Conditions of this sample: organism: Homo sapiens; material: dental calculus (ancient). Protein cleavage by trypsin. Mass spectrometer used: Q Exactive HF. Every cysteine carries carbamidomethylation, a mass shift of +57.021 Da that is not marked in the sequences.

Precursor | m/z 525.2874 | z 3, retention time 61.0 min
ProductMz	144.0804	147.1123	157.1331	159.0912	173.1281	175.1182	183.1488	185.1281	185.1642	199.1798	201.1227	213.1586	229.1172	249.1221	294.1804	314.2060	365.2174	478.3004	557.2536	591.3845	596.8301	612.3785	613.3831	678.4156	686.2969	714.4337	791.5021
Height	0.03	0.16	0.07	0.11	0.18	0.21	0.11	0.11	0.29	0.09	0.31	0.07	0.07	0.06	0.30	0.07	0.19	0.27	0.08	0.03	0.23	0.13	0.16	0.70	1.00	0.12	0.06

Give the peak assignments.
y1 147.1123
y2 294.1804
y3 365.2174
y4 478.3004
y5 591.3845
y6 678.4156
y7 791.5021
b5 557.2536
b6 686.2969
int. LA-CO 157.1331
int. LS-CO 173.1281
int. LA 185.1281
int. LS 201.1227
int. LSI 314.2060

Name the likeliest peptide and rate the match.
KPSEDEPLSILAFK
Confidence in the match: 0.99